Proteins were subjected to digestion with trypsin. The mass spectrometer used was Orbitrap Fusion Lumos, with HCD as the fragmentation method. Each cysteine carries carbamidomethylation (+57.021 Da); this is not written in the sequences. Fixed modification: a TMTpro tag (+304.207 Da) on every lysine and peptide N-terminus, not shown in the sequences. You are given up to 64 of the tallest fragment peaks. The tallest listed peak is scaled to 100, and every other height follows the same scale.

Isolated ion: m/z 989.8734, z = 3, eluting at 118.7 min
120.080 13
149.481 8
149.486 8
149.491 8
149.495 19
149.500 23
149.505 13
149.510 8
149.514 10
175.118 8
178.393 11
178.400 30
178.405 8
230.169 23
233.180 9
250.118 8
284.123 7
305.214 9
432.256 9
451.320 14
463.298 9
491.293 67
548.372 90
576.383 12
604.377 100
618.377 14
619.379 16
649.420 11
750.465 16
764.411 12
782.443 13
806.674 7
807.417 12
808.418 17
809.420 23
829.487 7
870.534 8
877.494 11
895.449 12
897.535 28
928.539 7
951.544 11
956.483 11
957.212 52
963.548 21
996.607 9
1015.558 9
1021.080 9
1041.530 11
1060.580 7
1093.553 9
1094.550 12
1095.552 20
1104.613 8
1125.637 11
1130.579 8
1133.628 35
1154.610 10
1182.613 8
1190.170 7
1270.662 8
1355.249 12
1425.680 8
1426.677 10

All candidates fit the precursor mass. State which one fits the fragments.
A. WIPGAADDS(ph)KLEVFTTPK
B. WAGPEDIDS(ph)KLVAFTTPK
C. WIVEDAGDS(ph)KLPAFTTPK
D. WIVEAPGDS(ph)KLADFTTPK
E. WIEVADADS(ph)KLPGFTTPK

Candidate A.

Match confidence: secure
Fragment matches: 120.080 F immonium, 305.214 tag ion, 451.320 y1, 463.298 a1, 491.293 b1, 548.372 y2, 576.383 a2, 604.377 b2, 649.420 y3, 750.465 y4, 829.487 b5, 870.534 y10-H3PO4^2, 897.535 y5, 957.212 parent-H3PO4^3, 996.607 y6, 1015.558 b7, 1021.080 y13-H3PO4^2, 1060.580 b14-H3PO4^2, 1125.637 y7, 1130.579 b8, 1133.628 y16-H3PO4^2, 1182.613 y16^2, 1190.170 y17-H3PO4^2